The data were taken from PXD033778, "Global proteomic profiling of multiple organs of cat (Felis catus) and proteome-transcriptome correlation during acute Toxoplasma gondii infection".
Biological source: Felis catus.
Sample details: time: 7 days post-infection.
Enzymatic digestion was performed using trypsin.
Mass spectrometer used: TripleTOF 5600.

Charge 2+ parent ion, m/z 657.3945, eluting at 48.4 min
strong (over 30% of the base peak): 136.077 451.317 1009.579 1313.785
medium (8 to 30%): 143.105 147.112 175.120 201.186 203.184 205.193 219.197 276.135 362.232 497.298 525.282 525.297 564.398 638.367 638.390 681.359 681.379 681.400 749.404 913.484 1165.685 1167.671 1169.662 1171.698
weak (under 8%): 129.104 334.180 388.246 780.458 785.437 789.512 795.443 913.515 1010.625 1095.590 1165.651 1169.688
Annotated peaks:
1009.579 → b_6-NH3
136.077 → Y immonium
175.120 → y_1
362.232 → b_1
638.390 → b_3
525.297 → b_2
497.298 → a_2
789.512 → y_6
785.437 → b_4
913.515 → b_5
Top candidate: [+304.2054]-GYLFQLLR (near certain)
Precursor error: -5.0 ppm
Bonds covered: 6 of 7
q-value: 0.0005
Protein: Histidine-rich glycoprotein (HRG, A0ABI7ZG80)
Organism: Felis catus
Observed mass: 1312.774 Da